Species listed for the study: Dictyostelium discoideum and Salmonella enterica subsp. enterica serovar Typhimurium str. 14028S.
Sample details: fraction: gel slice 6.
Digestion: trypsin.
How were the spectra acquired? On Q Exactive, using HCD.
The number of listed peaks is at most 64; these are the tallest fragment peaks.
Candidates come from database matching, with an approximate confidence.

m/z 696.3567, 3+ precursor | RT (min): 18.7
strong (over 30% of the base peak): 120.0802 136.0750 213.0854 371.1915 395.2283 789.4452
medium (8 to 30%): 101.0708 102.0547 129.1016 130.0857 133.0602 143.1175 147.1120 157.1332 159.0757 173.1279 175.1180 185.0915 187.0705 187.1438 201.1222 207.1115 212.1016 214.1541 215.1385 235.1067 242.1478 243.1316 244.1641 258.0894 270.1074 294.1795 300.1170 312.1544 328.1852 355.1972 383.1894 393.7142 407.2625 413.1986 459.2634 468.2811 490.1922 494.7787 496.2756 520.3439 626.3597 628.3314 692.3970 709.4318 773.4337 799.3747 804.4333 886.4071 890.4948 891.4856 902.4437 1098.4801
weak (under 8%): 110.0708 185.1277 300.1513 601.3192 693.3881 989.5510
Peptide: LEQLGEESPDVTPGDIIFK
Estimated confidence: confident, 99%
Close rivals: none in contention
PTMs: none | Elemental formula: C93H147N21O33 | Theoretical neutral mass: 2086.0470 Da | Precursor mass error: +0.6 ppm | Intensity explained: 55% | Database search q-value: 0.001 | Source protein: Heat shock protein DnaJ family protein (DDB_G0282313, Q54SQ0) | Residues: 244-262 | Organism: Dictyostelium discoideum | Precursor neutral mass: 2086.048 Da
Peaks accounted for: y(1) +K = 147.1120 | y(2) +F = 294.1795 | y(3) +I = 407.2625 | y(4) +I = 520.3439 | y(6) +GD = 692.3970 | y(7) +P = 789.4452 | y(7)++ = 395.2283 | y(8) +T = 890.4948 | y(9) +V = 989.5510 | y(11)++ +PD = 601.3192 | b(2) +LE = 243.1316 | b(3) +Q = 371.1915 | b(7) = 799.3747 | b(8) +S = 886.4071 | b(10) +PD = 1098.4801 | y(1)-H2O = 129.1016 | y(1)-NH3 = 130.0857 | a(2) = 215.1385 | PGD internal = 270.1074 | SPD internal = 300.1170 | LGE internal = 300.1513 | PDV internal = 312.1544 | VTPG internal = 355.1972 | PGDI internal = 383.1894 | PDVT internal = 413.1986 | PGDII internal = 496.2756 | Imm-Q = 101.0708 | Imm-E = 102.0547 | Imm-F = 120.0802